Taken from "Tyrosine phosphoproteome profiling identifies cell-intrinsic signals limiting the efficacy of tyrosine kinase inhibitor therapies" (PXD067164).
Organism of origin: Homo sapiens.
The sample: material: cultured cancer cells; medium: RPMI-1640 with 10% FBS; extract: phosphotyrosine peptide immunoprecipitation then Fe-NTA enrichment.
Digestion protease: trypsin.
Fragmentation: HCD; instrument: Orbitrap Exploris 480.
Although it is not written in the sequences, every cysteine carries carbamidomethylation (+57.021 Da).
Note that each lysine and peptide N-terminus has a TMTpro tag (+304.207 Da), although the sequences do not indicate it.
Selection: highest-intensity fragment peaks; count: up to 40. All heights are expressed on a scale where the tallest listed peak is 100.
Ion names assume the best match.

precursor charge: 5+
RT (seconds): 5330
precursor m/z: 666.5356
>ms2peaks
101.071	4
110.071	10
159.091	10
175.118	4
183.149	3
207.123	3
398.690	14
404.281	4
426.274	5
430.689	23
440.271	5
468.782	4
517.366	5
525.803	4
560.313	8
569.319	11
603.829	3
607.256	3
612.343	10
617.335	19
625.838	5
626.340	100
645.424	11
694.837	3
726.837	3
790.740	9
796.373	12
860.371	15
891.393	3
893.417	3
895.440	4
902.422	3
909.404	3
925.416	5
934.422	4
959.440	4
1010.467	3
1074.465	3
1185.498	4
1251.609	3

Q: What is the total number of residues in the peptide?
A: 27 residues in total.

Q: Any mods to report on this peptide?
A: Yep: phosphorylation on Y23 and oxidation on M25.

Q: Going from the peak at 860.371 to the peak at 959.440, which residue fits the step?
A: The gap is 99.069, which matches valine (V), residue mass 99.068.

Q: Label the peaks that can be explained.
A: y1 at 175.118, y6 at 860.371, y6++ at 430.689, y7 at 959.440, y8 at 1074.465, y11++ at 726.837, y15++ at 934.422, b1 at 404.281, b2 at 517.366, b3 at 645.424, b5++ at 440.271, b6++ at 468.782, b8++ at 525.803, b9++ at 569.319, b10++ at 626.340, b20+++ at 790.740, y6-CH4SO at 796.373, y6-CH4SO++ at 398.690, y7-CH4SO at 895.440, y8-CH4SO at 1010.467, y9-NH3 at 1185.498, y10-CH4SO at 1251.609, y11-CH4SO++ at 694.837, y15-CH4SO++ at 902.422, y15-H2O++ at 925.416, b9-H2O++ at 560.313, b10-H2O++ at 617.335, imm. Q at 101.071, imm. H at 110.071

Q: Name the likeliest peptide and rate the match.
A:
1. VIQPHGGGSNPLEGTQHLQDVPY(ph)VM(ox)VR [99%]